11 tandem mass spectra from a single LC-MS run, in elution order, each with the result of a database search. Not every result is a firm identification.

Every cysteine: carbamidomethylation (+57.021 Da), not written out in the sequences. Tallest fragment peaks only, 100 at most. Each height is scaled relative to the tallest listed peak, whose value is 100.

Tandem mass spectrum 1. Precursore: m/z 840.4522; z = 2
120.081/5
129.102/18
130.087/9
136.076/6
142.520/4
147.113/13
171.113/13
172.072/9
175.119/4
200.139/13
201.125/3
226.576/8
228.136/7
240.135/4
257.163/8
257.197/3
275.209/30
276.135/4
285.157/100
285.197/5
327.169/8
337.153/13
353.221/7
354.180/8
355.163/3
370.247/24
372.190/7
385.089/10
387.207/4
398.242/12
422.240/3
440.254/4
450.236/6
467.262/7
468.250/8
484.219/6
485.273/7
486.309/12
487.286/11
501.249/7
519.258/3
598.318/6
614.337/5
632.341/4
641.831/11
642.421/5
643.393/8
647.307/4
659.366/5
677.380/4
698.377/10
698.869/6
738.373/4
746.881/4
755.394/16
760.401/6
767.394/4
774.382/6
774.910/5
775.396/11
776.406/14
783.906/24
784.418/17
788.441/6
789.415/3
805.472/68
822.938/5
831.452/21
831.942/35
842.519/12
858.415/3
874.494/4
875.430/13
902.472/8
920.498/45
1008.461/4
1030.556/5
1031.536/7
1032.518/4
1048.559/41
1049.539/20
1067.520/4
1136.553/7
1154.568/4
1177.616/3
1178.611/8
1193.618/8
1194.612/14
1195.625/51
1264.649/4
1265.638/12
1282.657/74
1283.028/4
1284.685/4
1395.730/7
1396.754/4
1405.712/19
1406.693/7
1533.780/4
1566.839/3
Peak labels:
mz,ion
147.113,y1
275.209,y2
486.309,y4
805.472,y6
920.498,y7
1048.559,y8
1195.625,y9
598.318,y9++
1282.657,y10
641.831,y10++
1395.730,y11
698.377,y11++
755.394,y12++
783.906,y13++
171.113,b2
285.157,b3
398.242,b4
485.273,b5
632.341,b6
760.401,b7
875.430,b8
1533.780,b13
767.394,b13++
129.102,y1-H2O
130.087,y1-NH3
257.197,y2-H2O
788.441,y6-NH3
1031.536,y8-NH3
1178.611,y9-NH3
1264.649,y10-H2O
1265.638,y10-NH3
746.881,y12-NH3++
774.910,y13-H2O++
775.396,y13-NH3++
467.262,b5-H2O
468.250,b5-NH3
614.337,b6-H2O
257.163,a3
370.247,a4
831.452,precursor-H2O++
831.942,precursor-NH3++
172.072,int(GN)
200.139,int(NL-CO)
201.125,int(LS)
228.136,int(NL)
276.135,int(FQ)
372.190,int(GNLS)
120.081,immonium F
136.076,immonium Y
Likeliest peptide: IGNLSFQN(deam)YRPNKK (confidence 0.95)
PTMs: deamidation on N8

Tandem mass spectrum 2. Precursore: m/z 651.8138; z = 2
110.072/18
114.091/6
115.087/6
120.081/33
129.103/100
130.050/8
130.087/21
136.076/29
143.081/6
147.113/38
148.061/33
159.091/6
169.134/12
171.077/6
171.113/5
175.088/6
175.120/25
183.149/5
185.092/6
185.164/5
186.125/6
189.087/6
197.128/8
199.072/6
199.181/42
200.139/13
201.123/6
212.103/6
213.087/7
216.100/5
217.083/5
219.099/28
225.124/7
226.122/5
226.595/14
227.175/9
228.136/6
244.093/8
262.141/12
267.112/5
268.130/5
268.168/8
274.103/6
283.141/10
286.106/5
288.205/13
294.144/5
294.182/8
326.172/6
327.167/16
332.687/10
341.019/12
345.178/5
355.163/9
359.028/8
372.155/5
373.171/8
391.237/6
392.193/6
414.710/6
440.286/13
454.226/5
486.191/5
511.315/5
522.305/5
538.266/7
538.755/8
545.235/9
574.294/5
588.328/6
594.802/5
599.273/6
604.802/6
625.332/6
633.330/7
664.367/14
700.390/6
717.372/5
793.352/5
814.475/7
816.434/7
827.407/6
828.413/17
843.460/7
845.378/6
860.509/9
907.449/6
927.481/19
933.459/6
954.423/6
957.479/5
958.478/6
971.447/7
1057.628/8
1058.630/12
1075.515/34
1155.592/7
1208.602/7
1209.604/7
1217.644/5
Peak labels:
mz,ion
148.061,y1
219.099,y2
574.294,y5
217.083,b2
274.103,b3
373.171,b4
971.447,b9
130.050,y1-H2O
199.072,b2-H2O
355.163,b4-H2O
954.423,b9-NH3
189.087,a2
345.178,a4
Likeliest peptide: ESGVINEQNLAE (confidence 0.45) or ESGVINEQNIAE (confidence 0.45)

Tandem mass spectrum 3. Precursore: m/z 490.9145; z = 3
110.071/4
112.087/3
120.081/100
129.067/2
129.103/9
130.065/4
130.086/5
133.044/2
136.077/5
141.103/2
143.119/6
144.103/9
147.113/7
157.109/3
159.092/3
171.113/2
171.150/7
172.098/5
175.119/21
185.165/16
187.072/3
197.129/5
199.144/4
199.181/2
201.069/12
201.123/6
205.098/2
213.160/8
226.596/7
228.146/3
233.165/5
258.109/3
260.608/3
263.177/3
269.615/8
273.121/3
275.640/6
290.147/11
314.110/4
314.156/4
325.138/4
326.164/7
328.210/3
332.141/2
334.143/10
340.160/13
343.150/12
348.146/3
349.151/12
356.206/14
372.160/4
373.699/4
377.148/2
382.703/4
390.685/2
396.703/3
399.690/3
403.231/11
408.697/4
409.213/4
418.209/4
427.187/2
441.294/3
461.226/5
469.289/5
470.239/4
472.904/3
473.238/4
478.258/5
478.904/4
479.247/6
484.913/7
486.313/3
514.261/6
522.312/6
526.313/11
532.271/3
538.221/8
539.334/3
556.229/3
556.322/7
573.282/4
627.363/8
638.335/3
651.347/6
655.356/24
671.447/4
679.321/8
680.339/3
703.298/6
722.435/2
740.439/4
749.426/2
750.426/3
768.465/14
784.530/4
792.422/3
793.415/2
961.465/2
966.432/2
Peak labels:
mz,ion
175.119,y1
290.147,y2
403.231,y3
532.271,y4
792.422,y6
228.146,b2
356.206,b3
469.289,b4
526.313,b5
679.321,b6
340.160,b6++
396.703,b7++
470.239,b8++
157.109,y1-H2O
273.121,y2-NH3
514.261,y4-H2O
461.226,b8-H2O++
328.210,a3
441.294,a4
484.913,precursor-H2O+++
112.087,immonium R-NH3
120.081,immonium F
Likeliest peptide: RAQLGEIFELDR plus an aluminium ion in place of three protons (+23.958 Da), site not determined (confidence 0.90)
Protein's organism: Arabidopsis thaliana

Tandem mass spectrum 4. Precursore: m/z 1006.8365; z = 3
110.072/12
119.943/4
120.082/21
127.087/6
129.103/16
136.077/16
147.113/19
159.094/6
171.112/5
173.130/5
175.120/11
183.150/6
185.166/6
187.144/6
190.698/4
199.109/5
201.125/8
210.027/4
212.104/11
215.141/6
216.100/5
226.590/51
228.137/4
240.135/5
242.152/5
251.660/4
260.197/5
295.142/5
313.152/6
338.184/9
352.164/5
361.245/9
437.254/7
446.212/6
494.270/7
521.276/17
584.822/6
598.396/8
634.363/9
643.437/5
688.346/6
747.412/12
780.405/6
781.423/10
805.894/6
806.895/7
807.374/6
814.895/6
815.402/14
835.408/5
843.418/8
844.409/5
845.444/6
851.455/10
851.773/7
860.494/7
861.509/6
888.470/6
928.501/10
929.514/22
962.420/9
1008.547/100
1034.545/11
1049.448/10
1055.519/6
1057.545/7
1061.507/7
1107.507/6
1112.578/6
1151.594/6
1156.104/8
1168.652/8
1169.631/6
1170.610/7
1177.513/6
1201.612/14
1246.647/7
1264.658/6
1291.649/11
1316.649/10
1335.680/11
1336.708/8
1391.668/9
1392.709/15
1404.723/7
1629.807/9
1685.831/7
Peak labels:
mz,ion
147.113,y1
260.197,y2
361.245,y3
521.276,y4
634.363,y5
781.423,y6
928.501,y7
201.125,b2
338.184,b3
437.254,b4
494.270,b5
747.412,b8
860.494,b9
1264.658,b13
1335.680,b14
1392.709,b15
129.103,y1-H2O
929.514,b10-H2O
1246.647,b13-H2O
688.346,b15-NH3++
844.409,b18-NH3++
173.130,a2
212.104,int(GPG)
295.142,int(PNT-H2O)
313.152,int(PNT)
110.072,immonium H
120.082,immonium F
Likeliest peptide: LSHVGPGVLSMAN(deam)AGPNTNGSQFFICTIK (confidence 0.60) or LSHVGPGVLSMANAGPNTNGSQ(deam)FFICTIK (confidence 0.35)
Protein's organism: Arabidopsis thaliana

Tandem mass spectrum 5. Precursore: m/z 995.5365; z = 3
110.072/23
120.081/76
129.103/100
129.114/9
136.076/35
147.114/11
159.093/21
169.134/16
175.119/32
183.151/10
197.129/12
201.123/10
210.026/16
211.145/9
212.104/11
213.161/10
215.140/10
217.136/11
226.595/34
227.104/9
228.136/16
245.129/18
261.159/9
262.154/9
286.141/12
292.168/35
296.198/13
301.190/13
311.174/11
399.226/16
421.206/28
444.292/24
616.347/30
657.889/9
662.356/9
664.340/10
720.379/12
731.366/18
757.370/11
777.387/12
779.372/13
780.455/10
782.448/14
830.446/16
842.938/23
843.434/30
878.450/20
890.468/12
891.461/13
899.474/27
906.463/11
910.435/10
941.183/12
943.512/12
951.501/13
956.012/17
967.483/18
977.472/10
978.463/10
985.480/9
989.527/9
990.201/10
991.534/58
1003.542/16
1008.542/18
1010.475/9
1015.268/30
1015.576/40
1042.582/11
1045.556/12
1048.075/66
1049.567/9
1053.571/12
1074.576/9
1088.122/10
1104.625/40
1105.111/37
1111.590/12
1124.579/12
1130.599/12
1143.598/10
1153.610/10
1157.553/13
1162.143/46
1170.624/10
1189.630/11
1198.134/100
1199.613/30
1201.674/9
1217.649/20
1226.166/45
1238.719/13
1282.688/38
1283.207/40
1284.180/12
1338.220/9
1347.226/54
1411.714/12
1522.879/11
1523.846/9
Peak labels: no ion series assigned
Likeliest peptide: no confident match

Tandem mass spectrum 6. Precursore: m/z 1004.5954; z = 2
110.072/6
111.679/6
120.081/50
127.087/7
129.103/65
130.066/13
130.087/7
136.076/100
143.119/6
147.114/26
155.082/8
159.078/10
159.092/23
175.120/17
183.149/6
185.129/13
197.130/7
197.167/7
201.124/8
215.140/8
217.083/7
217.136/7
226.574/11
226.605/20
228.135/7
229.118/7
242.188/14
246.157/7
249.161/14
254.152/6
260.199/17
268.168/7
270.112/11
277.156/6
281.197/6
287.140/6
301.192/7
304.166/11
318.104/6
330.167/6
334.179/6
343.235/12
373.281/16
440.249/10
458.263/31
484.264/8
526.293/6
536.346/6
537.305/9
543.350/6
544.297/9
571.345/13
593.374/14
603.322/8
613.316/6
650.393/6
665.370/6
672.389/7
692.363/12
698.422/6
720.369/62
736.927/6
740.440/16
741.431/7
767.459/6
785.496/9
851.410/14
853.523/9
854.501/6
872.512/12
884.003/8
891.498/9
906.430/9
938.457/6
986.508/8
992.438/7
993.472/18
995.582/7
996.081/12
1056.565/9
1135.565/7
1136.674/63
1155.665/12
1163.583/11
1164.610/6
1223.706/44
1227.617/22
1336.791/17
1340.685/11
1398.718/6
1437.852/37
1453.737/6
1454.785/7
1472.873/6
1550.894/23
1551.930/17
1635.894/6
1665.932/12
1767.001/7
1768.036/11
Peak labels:
mz,ion
147.114,y1
260.199,y2
373.281,y3
536.346,y4
593.374,y5
740.440,y6
853.523,y7
1136.674,y10
1223.706,y11
1336.791,y12
1437.852,y13
1665.932,y15
1767.001,y16
884.003,y16++
242.188,b2
343.235,b3
458.263,b4
571.345,b5
672.389,b6
872.512,b8
1155.665,b11
736.927,b14++
1635.894,b15
129.103,y1-H2O
130.087,y1-NH3
440.249,b4-H2O
767.459,b7-H2O
854.501,b8-H2O
543.350,a5
995.582,precursor-H2O++
996.081,precursor-NH3++
197.130,int(IT-H2O)
201.124,int(LS)
215.140,int(IT)
217.083,int(TN(deam))
229.118,int(N(deam)L)
249.161,int(YL-CO)
277.156,int(YL)
330.167,int(ITN(deam))
334.179,int(GYL)
120.081,immonium F
136.076,immonium Y
Likeliest peptide: KITN(deam)LTLSPSVIFGYLLK (confidence 0.99)
PTMs: deamidation on N4 | Protein's organism: Arabidopsis thaliana

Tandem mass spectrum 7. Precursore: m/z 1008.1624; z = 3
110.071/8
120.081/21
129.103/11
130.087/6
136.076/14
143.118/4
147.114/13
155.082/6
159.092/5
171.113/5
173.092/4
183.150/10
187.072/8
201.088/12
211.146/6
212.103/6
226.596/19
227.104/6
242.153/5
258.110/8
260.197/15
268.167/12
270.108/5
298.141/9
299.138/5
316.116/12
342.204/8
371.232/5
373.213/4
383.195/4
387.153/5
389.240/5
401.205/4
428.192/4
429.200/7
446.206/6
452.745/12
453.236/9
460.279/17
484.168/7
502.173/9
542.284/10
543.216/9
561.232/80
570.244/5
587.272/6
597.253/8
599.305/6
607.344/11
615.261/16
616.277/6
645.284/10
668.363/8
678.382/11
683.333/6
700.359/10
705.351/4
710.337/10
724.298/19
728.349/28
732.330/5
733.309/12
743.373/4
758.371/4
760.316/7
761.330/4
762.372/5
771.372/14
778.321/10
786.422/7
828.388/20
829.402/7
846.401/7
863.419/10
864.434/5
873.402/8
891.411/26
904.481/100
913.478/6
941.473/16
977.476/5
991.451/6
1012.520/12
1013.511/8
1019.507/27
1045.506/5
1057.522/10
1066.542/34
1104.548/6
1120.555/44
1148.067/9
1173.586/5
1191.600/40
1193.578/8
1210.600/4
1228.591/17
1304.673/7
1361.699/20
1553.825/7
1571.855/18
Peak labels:
mz,ion
147.114,y1
260.197,y2
389.240,y3
460.279,y4
607.344,y5
678.382,y6
904.481,y8
452.745,y8++
1019.507,y9
1120.555,y10
1191.600,y11
1304.673,y12
1361.699,y13
1571.855,y15
786.422,y15++
1066.542,y21++
1148.067,y22++
187.072,b2
258.110,b3
387.153,b4
502.173,b5
615.261,b6
728.349,b7
891.411,b8
129.103,y1-H2O
130.087,y1-NH3
371.232,y3-H2O
1173.586,y11-H2O
1553.825,y15-H2O
1057.522,y21-H2O++
484.168,b5-H2O
597.253,b6-H2O
710.337,b7-H2O
873.402,b8-H2O
587.272,a6
863.419,a8
143.118,int(LG-CO)
155.082,int(PG)
171.113,int(LG)
173.092,int(AT)
183.150,int(PL-CO)
201.088,int(EA)
211.146,int(PL)
212.103,int(PGG)
227.104,int(PE)
268.167,int(PLG)
298.141,int(PEA)
299.138,int(PGGS)
316.116,int(AED)
342.204,int(DLL)
383.195,int(DPLG)
401.205,int(LATD)
429.200,int(AEDL)
446.206,int(PGGSF)
561.232,int(PGGSFD)
120.081,immonium F
136.076,immonium Y
Likeliest peptide: GEAEDLLYPGGSFDPLGLATDPEAFAELK (confidence 0.99)
PTMs: none

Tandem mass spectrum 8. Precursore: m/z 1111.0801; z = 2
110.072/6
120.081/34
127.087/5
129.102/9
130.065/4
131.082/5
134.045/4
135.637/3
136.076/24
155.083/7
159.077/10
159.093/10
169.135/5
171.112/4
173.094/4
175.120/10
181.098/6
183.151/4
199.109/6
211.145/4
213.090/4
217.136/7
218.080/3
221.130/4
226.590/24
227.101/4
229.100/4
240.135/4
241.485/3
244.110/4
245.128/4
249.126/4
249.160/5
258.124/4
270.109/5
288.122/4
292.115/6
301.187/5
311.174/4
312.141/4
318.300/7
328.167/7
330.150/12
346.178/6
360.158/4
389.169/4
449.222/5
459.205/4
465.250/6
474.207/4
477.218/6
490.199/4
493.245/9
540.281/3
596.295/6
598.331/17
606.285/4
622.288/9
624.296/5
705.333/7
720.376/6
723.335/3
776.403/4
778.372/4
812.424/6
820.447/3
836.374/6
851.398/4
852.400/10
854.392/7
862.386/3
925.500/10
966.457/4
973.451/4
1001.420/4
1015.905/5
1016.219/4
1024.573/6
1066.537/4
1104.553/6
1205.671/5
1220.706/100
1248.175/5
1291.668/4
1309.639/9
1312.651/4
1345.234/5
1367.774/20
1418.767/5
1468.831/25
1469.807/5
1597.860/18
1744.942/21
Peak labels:
mz,ion
175.120,y1
598.331,y6
812.424,y8
925.500,y9
1024.573,y10
1220.706,y12
1367.774,y13
1468.831,y14
1597.860,y15
1744.942,y16
229.100,b2
330.150,b3
477.218,b4
624.296,b5
854.392,b7
312.141,b3-H2O
459.205,b4-H2O
606.285,b5-H2O
836.374,b7-H2O
449.222,a4
596.295,a5
171.112,int(GI)
181.098,int(PT-H2O)
199.109,int(PT)
217.136,int(FP-CO)
221.130,int(TF-CO)
245.128,int(FP)
249.126,int(TF)
328.167,int(PTF-H2O)
346.178,int(PTF)
493.245,int(PTFF)
622.288,int(PTFFE)
723.335,int(PTFFET)
120.081,immonium F
Likeliest peptide: MPTFFETFPVVLVDGD(-h2o)GIVR (confidence 0.80)

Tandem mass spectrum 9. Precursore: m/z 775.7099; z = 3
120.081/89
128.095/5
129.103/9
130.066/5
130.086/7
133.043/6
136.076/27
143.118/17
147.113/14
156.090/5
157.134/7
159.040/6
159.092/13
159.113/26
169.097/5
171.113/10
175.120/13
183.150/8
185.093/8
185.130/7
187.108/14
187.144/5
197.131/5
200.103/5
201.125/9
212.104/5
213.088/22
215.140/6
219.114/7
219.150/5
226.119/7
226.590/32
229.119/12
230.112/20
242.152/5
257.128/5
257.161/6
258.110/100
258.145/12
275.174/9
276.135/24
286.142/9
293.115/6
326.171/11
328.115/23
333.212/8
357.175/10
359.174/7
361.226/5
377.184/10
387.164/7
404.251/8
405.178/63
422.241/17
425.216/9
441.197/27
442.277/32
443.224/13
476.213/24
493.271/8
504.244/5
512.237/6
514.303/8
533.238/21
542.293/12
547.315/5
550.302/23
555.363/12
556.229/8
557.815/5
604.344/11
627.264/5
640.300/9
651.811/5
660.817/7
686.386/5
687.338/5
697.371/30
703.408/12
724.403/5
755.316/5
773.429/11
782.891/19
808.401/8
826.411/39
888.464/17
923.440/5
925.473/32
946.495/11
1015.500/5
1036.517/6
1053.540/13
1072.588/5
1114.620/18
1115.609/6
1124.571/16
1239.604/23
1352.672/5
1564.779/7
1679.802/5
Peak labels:
mz,ion
147.113,y1
275.174,y2
422.241,y3
493.271,y4
550.302,y5
697.371,y6
826.411,y7
925.473,y8
1053.540,y9
1124.571,y10
1239.604,y11
1352.672,y12
1564.779,y14
782.891,y14++
1679.802,y15
159.040,b1
258.110,b2
405.178,b3
476.213,b4
533.238,b5
129.103,y1-H2O
130.086,y1-NH3
257.161,y2-H2O
258.145,y2-NH3
808.401,y7-H2O
1036.517,y9-NH3
387.164,b3-H2O
230.112,a2
377.184,a3
143.118,int(GI-CO)
171.113,int(GI)
185.093,int(DP-CO)
200.103,int(AQ)
201.125,int(ID-CO)
213.088,int(DP)
219.114,int(FA)
229.119,int(ID)
242.152,int(AGI)
276.135,int(FQ)
286.142,int(GID)
326.171,int(IDP)
328.115,int(DPD)
441.197,int(IDPD)
504.244,int(QVEF)
512.237,int(PDLDA)
640.300,int(PDLDAQ)
120.081,immonium F
Likeliest peptide: (carb)-DVFAGIDPDLDAQVEFGAFQK (confidence 0.90)
PTMs: carbamylation on the N-terminus | Protein's organism: Arabidopsis thaliana

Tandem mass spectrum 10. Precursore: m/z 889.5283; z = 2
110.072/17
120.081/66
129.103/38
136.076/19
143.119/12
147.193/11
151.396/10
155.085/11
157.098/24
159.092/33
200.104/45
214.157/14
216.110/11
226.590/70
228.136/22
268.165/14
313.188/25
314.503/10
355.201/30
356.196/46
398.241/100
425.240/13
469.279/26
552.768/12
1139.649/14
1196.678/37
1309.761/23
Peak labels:
mz,ion
398.241,y4
1139.649,y11
1196.678,y12
1309.761,y13
157.098,b1
228.136,b2
356.196,b3
469.279,b4
129.103,a1
200.104,int(AQ)
268.165,int(IGP)
313.188,int(AQI)
425.240,int(PVLD)
120.081,immonium F
Likeliest peptide: (carb)-IAQIIGPVLDVAFPPGK (confidence 0.35)

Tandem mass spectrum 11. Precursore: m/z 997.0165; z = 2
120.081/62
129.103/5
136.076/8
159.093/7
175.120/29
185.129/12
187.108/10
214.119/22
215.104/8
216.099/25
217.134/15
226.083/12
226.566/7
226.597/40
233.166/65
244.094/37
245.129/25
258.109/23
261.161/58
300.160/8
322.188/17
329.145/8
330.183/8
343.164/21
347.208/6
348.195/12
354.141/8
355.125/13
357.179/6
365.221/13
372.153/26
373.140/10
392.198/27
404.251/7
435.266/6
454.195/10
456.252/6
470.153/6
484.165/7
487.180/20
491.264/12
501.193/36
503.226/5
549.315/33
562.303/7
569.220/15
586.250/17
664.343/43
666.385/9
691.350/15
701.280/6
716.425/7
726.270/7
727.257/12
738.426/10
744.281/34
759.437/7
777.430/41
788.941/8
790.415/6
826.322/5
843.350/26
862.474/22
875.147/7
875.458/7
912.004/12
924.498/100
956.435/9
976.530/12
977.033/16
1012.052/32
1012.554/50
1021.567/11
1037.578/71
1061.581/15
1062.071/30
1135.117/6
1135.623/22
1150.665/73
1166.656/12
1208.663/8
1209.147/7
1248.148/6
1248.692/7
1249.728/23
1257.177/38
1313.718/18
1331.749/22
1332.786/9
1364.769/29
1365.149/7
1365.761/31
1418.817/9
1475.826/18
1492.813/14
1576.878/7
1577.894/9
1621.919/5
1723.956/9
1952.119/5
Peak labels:
mz,ion
175.120,y1
322.188,y2
549.315,y4
664.343,y5
777.430,y6
924.498,y7
1037.578,y8
1150.665,y9
1249.728,y10
1364.769,y11
1492.813,y12
258.109,b2
372.153,b3
501.193,b4
744.281,b6
843.350,b7
956.435,b8
354.141,b3-H2O
355.125,b3-NH3
484.165,b4-NH3
726.270,b6-H2O
727.257,b6-NH3
826.322,b7-NH3
187.108,int(DV-CO)
214.119,int(VN)
215.104,int(DV)
216.099,int(NE-CO)
226.083,int(NE-H2O)
233.166,int(LF-CO)
244.094,int(NE)
261.161,int(LF)
343.164,int(VNE)
487.180,int(NEQD)
120.081,immonium F
1365.761,y11 M+1
Likeliest peptide: (carb)-DVNEQDVLLFIDNIFR (confidence 0.35)

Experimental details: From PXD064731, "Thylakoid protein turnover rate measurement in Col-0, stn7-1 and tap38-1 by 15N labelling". The origin of the sample is Arabidopsis thaliana. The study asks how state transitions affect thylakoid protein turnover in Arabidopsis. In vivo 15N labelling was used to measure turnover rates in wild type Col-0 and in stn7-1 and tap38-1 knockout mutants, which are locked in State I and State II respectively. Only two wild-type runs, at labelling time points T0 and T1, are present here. Sample details: strain: Col-0; genotype: wild type; treatment: 15N metabolic labelling. Protease used: trypsin. The instrument in this experiment was Orbitrap Exploris 240; ions were fragmented by HCD.